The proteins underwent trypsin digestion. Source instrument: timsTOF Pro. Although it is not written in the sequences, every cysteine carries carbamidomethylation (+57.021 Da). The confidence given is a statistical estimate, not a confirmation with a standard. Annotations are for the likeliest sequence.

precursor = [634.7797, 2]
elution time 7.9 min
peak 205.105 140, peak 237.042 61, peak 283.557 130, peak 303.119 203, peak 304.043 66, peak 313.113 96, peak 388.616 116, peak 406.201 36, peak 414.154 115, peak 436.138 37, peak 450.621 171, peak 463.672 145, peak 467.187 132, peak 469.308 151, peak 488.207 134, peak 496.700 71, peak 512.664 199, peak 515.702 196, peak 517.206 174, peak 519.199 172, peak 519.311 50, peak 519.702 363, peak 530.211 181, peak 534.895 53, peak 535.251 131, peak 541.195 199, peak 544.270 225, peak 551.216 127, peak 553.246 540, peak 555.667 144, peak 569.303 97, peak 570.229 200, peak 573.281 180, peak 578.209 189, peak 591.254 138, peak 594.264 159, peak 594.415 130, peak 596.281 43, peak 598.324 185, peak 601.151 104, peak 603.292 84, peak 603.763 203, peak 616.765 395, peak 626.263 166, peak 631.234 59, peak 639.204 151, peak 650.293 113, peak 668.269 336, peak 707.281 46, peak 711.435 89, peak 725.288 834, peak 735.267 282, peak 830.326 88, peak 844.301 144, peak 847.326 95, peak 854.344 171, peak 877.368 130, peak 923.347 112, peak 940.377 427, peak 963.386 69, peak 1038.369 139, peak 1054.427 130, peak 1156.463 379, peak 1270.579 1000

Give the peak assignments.
406.201 -> y4, 519.199 -> y10-17^2, 544.270 -> b5, 553.246 -> y5, 626.263 -> parent-17^2, 668.269 -> y6, 707.281 -> y7-18, 725.288 -> y7, 923.347 -> y9-17, 940.377 -> y9, 1054.427 -> y10

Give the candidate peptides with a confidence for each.
ITNSQGDM[Oxidation]GSSR [99%]

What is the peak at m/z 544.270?
The signal at m/z 544.270 is annotated b5: the first 5 residues (ITNSQ), charge 1+.

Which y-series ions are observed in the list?
y4, y5, y6, y7, y9 and y10.

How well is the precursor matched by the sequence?
The error is -1.1 ppm relative to the theoretical m/z of 634.7804.

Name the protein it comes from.
SusC/RagA family TonB-linked outer membrane protein (BKM63_19120, A0A1J7BN29), residues 160 to 171 (other genes whose proteins hold it: 1).